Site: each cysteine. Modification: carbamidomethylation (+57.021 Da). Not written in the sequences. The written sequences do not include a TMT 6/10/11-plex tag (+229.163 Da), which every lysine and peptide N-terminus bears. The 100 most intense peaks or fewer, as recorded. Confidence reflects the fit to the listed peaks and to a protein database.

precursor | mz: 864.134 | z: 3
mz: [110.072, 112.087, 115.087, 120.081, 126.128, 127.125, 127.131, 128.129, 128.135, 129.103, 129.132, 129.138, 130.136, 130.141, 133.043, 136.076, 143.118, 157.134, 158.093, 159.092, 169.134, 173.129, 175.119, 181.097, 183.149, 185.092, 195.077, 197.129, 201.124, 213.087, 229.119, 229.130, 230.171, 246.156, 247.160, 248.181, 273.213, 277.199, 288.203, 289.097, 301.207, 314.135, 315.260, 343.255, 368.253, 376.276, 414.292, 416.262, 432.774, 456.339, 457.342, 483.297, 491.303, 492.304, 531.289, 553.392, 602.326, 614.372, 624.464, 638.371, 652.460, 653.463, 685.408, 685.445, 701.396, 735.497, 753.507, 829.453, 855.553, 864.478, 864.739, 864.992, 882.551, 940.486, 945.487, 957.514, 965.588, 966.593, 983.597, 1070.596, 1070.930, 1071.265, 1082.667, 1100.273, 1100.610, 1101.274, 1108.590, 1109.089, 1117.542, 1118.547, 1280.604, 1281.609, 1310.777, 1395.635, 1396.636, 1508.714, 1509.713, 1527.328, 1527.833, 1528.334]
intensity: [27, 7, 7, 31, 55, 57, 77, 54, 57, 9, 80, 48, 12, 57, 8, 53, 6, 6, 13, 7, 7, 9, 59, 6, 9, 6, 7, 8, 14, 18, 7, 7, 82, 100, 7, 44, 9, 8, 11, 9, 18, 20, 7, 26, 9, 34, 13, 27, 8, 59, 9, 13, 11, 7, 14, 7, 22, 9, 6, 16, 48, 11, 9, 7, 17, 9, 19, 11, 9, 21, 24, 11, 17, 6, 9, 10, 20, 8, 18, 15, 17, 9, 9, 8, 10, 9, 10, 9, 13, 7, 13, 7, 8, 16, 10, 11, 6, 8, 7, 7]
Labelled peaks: 175.119 (y1), 288.203 (y2), 416.262 (y3), 531.289 (y4), 602.326 (y5), 701.396 (y6), 829.453 (y7), 957.514 (y8), 1117.542 (y9), 1280.604 (y10), 1395.635 (y11), 1508.714 (y12), 343.255 (b1), 456.339 (b2), 553.392 (b3), 652.460 (b4), 753.507 (b5), 882.551 (b6), 983.597 (b7), 1082.667 (b8), 1310.777 (b10), 158.093 (y1-NH3), 940.486 (y8-NH3), 735.497 (b5-H2O), 965.588 (b7-H2O), 315.260 (a1), 624.464 (a4), 169.134 (PV-CO internal), 173.129 (VT-CO internal), 197.129 (PV internal), 201.124 (VT internal), 229.119 (LD internal), 289.097 (CQ internal), 112.087 (immonium R-NH3), 133.043 (immonium C(cam)), 136.076 (immonium Y), 230.171 (intact tag), 126.128 (tag reporter), 127.125 (tag reporter), 127.131 (tag reporter), 128.129 (tag reporter), 128.135 (tag reporter), 129.132 (tag reporter), 129.138 (tag reporter), 130.136 (tag reporter), 130.141 (tag reporter), 457.342 (b2 M+1), 653.463 (b4 M+1), 966.593 (b7-H2O M+1), 1118.547 (y9 M+1), 1281.609 (y10 M+1), 1396.636 (y11 M+1), 1509.713 (y12 M+1)
Sequences that fit:
1) LLPVTETVLDYCQQVADQLR	near certain
Modified residues: only the fixed ones
Molecular formula: C111[13C]4H189N28[15N]O36S
Calculated monoisotopic mass: 2589.3675 Da
Matched intensity: 65%
Neutral mass: 2589.380 Da

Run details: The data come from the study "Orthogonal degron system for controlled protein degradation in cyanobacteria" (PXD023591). The sample was sourced from Synechococcus elongatus PCC 7942 = FACHB-805. Experimental condition: strain: PCC 7942; method: TMT labelling, nanoLC-MS/MS Q Exactive HF-X, HCD DDA; mixed conditions: uninduced, 2 h induced, 4 h induced degron system (3 replicates each). Proteins were digested with trypsin.